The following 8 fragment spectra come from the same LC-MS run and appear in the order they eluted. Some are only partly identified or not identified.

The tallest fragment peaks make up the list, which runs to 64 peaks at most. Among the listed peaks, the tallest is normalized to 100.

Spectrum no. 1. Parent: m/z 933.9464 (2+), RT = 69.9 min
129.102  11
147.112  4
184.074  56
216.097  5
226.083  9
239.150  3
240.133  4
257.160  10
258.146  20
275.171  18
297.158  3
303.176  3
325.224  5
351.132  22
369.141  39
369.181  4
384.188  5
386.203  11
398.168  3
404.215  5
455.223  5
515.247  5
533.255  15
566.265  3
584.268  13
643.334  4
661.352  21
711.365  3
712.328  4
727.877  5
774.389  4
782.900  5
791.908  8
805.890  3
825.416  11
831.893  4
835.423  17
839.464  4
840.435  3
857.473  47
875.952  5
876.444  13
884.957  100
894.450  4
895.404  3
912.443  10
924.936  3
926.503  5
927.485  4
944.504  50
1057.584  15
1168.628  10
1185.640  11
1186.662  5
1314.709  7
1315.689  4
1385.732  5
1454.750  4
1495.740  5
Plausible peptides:
- VSQS(ph)AEQLSPVKEEQK [99%]
Chemical formula: C75H128N21O32P | Calculated mass: 1865.8772 Da | Bonds covered: 11 of 15 | Protein: ANK_REP_REGION domain-containing protein (CELE_T07C4.3, A0A8S4SL88) | Neutral mass: 1865.878 Da
Fragment assignments: y1-18 (129.102) | y1 (147.112) | int. SQ (216.097) | y2-18 (257.160) | y2-17 (258.146) | y2 (275.171) | b3-18 (297.158) | int. PVK (325.224) | b4-98 (384.188) | y3-18 (386.203) | y3 (404.215) | b5-98 (455.223) | y4-18 (515.247) | y4 (533.255) | b6-98 (584.268) | y5-18 (643.334) | y5 (661.352) | int. PVKEEQ (711.365) | b7-98 (712.328) | y13-98^2 (727.877) | y14-98^2 (791.908) | b8-98 (825.416) | y14-18^2 (831.893) | y15-98^2 (835.423) | y7-18 (839.464) | y7-17 (840.435) | y7 (857.473) | p-98^2 (884.957) | b9-98 (912.443) | p-18^2 (924.936) | y8-18 (926.503) | y8-17 (927.485) | y8 (944.504) | y9 (1057.584) | y10-17 (1168.628) | y10 (1185.640) | y11 (1314.709) | y12 (1385.732) | y13-98 (1454.750)

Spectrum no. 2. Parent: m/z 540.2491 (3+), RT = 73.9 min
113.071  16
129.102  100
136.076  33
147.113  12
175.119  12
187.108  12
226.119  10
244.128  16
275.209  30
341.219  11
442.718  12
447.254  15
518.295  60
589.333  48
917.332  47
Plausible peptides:
- KDS(ph)VYEDLAAGDKK [55%]
- KDSVY(ph)EDLAAGDKK [40%]
Neutral mass: 1617.725 Da
Fragment assignments for the first candidate: y1-18 (129.102) | imm Y (136.076) | y1 (147.113) | y3-17^2 (187.108) | b2-18 (226.119) | b2 (244.128) | y2 (275.209) | y4 (447.254) | y5 (518.295) | y6 (589.333) | b7 (917.332)

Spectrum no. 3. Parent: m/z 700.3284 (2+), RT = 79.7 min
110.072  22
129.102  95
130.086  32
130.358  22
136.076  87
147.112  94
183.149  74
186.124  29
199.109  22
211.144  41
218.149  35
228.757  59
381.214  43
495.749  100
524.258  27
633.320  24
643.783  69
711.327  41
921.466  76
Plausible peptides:
- LPTS(ph)PINSEYAK [98%]
Chemical formula: C59H95N14O23P | Calculated mass: 1398.6432 Da | Bonds covered: 7 of 11 | Protein: Transcription termination factor 2 (CELE_F54E12.2, G5EEW5) | Neutral mass: 1398.642 Da
Fragment assignments: y1-18 (129.102) | y1-17 (130.086) | imm Y (136.076) | y1 (147.112) | a2 (183.149) | int. PT (199.109) | b2 (211.144) | y2 (218.149) | y3 (381.214) | y9-98^2 (495.749) | y11^2 (643.783) | y6 (711.327) | y8 (921.466)

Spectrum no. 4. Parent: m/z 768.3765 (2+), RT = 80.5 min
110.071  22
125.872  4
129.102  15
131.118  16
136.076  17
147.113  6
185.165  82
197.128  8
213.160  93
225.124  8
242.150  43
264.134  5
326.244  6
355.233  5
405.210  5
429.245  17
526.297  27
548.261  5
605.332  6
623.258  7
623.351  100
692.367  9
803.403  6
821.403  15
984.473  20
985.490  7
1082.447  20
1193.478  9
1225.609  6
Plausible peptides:
- VILQYES(ph)PPPGQK [99%]
Chemical formula: C67H107N16O23P | Calculated mass: 1534.7433 Da | Bonds covered: 7 of 12 | Protein: Titin homolog (ttn-1, G4SLH0) | Neutral mass: 1534.738 Da
Fragment assignments: y1-18 (129.102) | imm Y (136.076) | y1 (147.113) | a2 (185.165) | b2 (213.160) | int. LQ (242.150) | b3 (326.244) | int. ILQ (355.233) | int. LQY (405.210) | y4 (429.245) | y5 (526.297) | y6 (623.351) | y7-98 (692.367) | y8-98 (821.403) | y9-98 (984.473) | y9 (1082.447) | y10-17 (1193.478) | y11-98 (1225.609)

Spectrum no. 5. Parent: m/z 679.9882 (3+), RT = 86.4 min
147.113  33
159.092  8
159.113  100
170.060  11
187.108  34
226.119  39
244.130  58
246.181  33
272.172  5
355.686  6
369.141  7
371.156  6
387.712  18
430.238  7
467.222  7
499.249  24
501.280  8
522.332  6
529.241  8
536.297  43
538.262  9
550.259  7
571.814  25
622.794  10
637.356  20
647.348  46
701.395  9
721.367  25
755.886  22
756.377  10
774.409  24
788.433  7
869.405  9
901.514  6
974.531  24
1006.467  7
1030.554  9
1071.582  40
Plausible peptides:
- SVDKS(ph)PSDAPSLHDYIVK [99%]
Chemical formula: C86H137N22O33P | Calculated mass: 2036.9456 Da | Bonds covered: 10 of 17 | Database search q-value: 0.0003 | Protein: Uncharacterized protein R10E11.5 (R10E11.5, P34549) | Neutral mass: 2036.943 Da
Fragment assignments: y1 (147.113) | a2 (159.113) | b2 (187.108) | int. DK (244.130) | y2 (246.181) | int. PSDA (371.156) | y6^2 (387.712) | b5-98 (499.249) | y4 (522.332) | int. LHDY (529.241) | y9^2 (536.297) | int. PSLHD (550.259) | y10^2 (571.814) | y5 (637.356) | y13^2 (721.367) | y14-98^2 (755.886) | y6 (774.409) | b9-98 (869.405) | y8 (974.531) | y9 (1071.582)

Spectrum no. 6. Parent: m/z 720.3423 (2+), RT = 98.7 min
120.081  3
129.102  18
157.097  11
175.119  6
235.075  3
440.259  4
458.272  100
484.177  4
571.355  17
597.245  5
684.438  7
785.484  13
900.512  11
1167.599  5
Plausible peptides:
- GVSS(ph)EDTLIPSVR [50%]
- GVS(ph)SEDTLIPSVR [45%]
Protein: PH domain-containing protein (CELE_R09E10.6, Q21871) | Neutral mass: 1438.670 Da
Fragment assignments for the first candidate: a2 (129.102) | b2 (157.097) | y1 (175.119) | y4-18 (440.259) | y4 (458.272) | y5 (571.355) | y6 (684.438) | y7 (785.484) | y8 (900.512) | b12-98 (1167.599)

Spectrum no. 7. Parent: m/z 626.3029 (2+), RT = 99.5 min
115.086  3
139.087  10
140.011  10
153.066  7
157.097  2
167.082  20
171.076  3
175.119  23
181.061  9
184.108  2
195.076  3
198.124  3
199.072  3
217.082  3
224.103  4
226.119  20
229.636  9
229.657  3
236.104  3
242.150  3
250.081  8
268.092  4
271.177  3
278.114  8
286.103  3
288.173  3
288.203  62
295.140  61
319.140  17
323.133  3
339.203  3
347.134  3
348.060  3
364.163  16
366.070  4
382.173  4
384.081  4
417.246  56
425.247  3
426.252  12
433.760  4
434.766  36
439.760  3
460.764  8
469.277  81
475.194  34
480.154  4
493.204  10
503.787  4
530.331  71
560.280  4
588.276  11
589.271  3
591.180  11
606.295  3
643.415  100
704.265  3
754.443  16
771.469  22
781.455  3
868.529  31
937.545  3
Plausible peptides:
- ESS(ph)PQLLELR [99%]
Chemical formula: C50H87N14O21P | Calculated mass: 1250.5908 Da | Bonds covered: 8 of 9 | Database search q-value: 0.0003 | Protein: histone acetyltransferase (pcaf-1, Q9N3S7) | Neutral mass: 1250.591 Da
Fragment assignments: y1 (175.119) | int. PQ-28 (198.124) | b2-18 (199.072) | b2 (217.082) | int. PQ (226.119) | int. QL (242.150) | y2-17 (271.177) | b3-98 (286.103) | y2 (288.203) | int. PQL (339.203) | b3-18 (366.070) | b3 (384.081) | y3 (417.246) | y7-17^2 (426.252) | y7^2 (434.766) | y8-98^2 (469.277) | y4 (530.331) | b5-18 (591.180) | y5 (643.415) | b6-18 (704.265) | y6-17 (754.443) | y6 (771.469) | y7 (868.529) | y8-98 (937.545)

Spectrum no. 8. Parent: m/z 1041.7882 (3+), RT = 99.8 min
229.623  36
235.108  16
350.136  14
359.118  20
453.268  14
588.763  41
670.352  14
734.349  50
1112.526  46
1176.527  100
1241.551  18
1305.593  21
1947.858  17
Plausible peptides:
- SFDQDVTYERSS(ph)PLLEPSEEPVM(ox)ESR [45%]
- SFDQDVTYERS(ph)SPLLEPSEEPVM(ox)ESR [10%]
Neutral mass: 3122.343 Da
Fragment assignments for the first candidate: b2 (235.108) | b3 (350.136) | int. DQD (359.118) | y10^2 (588.763) | y6-64 (670.352) | y6 (734.349) | y10-64 (1112.526) | y10 (1176.527) | b10 (1241.551) | b16 (1947.858)

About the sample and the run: The sample under study is from Caenorhabditis elegans. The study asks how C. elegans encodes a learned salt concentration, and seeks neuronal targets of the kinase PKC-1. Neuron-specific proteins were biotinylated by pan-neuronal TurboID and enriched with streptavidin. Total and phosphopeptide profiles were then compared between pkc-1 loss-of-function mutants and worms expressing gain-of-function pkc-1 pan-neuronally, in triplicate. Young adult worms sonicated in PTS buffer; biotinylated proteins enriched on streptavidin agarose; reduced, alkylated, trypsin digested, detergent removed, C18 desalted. The sample: material: whole animals, neuronal proteins labelled by TurboID; genotype: pan-neuronal pkc-1(A160E) gain of function; pan-neuronal TurboID; time: young adult; extract: streptavidin-enriched proteins, phosphopeptides. Protease: trypsin. Mass spectrometer Q Exactive HF, fragmentation HCD.